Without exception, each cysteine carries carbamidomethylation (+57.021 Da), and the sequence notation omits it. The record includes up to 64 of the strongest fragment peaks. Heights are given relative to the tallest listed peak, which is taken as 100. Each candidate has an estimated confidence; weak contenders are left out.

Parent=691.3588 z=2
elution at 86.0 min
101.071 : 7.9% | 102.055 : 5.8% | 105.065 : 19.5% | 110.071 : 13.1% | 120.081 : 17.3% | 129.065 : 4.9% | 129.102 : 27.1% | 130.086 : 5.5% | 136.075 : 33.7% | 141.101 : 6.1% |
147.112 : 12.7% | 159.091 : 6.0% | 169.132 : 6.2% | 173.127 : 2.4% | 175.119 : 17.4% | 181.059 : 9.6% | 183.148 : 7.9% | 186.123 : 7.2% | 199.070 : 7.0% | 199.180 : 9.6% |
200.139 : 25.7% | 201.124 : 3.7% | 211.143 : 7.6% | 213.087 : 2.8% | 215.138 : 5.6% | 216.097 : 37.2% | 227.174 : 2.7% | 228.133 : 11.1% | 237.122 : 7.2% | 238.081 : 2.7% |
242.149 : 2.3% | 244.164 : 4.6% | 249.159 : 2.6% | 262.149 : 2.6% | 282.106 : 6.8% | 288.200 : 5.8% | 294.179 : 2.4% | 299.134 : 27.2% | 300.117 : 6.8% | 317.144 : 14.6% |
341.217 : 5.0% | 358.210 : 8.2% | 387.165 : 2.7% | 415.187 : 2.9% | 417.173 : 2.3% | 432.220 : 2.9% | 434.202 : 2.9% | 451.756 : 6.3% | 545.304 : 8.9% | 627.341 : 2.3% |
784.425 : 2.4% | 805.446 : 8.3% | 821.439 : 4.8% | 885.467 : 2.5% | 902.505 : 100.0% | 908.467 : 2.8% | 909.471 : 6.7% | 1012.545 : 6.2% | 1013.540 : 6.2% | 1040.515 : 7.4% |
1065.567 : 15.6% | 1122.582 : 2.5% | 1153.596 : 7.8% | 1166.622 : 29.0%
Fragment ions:
| m/z | ion |
|---|---|
| 175.12 | y1 |
| 432.22 | y3 |
| 545.30 | y4 |
| 805.45 | y6 |
| 902.51 | y7 |
| 451.76 | y7^2+ |
| 1065.57 | y8 |
| 1166.62 | y9 |
| 216.10 | b2 |
| 317.14 | b3 |
| 415.19 | y3-17 |
| 885.47 | y7-17 |
| 199.07 | b2-17 |
| 299.13 | b3-18 |
| 300.12 | b3-17 |
| 183.15 | int(PL-28) |
| 211.14 | int(PL) |
| 242.15 | int(IQ) |
| 358.21 | int(PLF) |
| 101.07 | immonium Q |
| 102.06 | immonium E |
| 120.08 | immonium F |
| 136.08 | immonium Y |
Top candidate: SQTYPLFIQER
Probability: 99%
Modified residues: none
Calculated mass: 1380.7038 Da
Explained intensity: 58%
Cleavages seen: 7 of 10
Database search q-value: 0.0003
Source protein: EMC7 (MEDL_524, A0A8S3PMP3)
Neutral mass: 1380.703 Da
Residues whose order the peaks leave open: S1-Q2, L6-F7, Q9-E10

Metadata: Species sampled: Mytilus edulis. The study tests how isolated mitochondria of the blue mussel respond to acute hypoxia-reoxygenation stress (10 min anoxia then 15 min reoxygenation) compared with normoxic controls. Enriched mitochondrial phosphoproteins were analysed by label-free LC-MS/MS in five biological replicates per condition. Experimental condition: material: digestive gland mitochondria; extract: phosphoprotein enrichment; treatment: normoxic control. Proteolysis: trypsin. The instrument used was Q Exactive.